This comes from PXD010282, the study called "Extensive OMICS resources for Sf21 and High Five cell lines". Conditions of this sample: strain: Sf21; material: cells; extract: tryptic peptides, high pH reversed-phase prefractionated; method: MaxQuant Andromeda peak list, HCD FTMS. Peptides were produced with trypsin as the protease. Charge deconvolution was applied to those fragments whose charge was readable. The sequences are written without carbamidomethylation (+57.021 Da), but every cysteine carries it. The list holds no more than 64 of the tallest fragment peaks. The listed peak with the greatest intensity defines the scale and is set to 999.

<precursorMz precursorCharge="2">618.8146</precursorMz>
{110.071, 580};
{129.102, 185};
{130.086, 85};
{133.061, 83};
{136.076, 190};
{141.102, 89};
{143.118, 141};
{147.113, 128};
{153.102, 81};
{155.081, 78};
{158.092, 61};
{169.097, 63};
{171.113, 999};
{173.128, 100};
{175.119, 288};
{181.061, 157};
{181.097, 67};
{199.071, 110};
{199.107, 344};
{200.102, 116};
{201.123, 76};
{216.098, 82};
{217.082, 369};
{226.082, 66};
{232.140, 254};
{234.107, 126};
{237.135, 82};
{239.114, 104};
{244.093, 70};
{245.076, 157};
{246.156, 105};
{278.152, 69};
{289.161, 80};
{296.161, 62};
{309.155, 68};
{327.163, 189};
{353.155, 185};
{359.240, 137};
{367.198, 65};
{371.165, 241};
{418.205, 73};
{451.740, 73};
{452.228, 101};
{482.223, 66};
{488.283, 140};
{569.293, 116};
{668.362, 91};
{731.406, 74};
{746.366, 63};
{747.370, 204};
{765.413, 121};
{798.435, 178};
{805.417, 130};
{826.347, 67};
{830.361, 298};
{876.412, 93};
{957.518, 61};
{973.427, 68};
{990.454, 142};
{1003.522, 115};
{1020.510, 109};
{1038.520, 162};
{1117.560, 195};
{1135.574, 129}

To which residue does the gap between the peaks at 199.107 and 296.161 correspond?
The gap equals 97.054 and corresponds to proline (P), which has a residue mass of 97.053.

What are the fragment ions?
133.06 [y1]; 234.11 [y2]; 371.17 [y3]; 1038.52 [y9]; 1135.57 [y10]; 199.11 [b2]; 296.16 [b3]; 1003.52 [b9]; 216.10 [y2-H2O]; 217.08 [y2-NH3]; 353.16 [y3-H2O]; 452.23 [y4-H2O]; 1020.51 [y9-H2O]; 1117.56 [y10-H2O]; 181.10 [b2-H2O]; 278.15 [b3-H2O]; 171.11 [a2]; 237.14 [int(VH)]; 239.11 [int(HT)]; 569.29 [int(PTQIE)]; 668.36 [int(PTQIEV)]; 110.07 [immonium H]

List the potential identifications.
- TPPTQIEVHTN [0.99]

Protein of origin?
U3 small nucleolar RNA-associated protein 6 homolog (LOC118272515, A0A9R0D950, Spodoptera frugiperda), residues 477 to 487; number of other genes with the same peptide: 1.